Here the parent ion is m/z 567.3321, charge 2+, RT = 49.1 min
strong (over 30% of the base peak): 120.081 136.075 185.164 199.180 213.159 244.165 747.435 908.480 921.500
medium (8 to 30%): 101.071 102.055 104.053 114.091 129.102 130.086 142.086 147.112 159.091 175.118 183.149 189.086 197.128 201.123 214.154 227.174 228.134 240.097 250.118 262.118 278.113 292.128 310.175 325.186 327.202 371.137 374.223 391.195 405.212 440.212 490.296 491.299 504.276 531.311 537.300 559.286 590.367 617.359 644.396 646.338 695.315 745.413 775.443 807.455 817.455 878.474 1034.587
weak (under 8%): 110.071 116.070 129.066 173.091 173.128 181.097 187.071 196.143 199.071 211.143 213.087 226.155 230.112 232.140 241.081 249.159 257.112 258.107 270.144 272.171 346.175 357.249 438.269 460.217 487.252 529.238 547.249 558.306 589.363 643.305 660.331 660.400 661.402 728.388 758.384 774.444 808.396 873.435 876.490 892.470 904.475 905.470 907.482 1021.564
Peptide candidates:
#1 LKFDVSSLPK (0.90)
Molecular formula: C53H88N12O15; Calculated mass: 1132.6492 Da; Precursor mass error: +0.4 ppm; Matched intensity: 16%; Backbone bonds with an ion: 7 of 9; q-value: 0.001; Protein match: Bone morphogenetic protein 2-like (LOC116302105, A0A6P8IJT4); Precursor neutral mass: 1132.650 Da
Interpreted peaks: 120.081 immonium F, 129.102 y(1)-H2O, 130.086 y(1)-NH3, 147.112 y(1), 226.155 y(2)-H2O, 244.165 y(2), 357.249 y(3), 487.252 b(4)-NH3, 504.276 b(4), 531.311 y(5), 745.413 y(7), 892.470 y(8)

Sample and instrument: Material from Actinia fragacea was analysed. Conditions of this sample: extract: SDT buffer protein extract, trypsin digest. The digestion used trypsin. Source instrument: Q Exactive HF.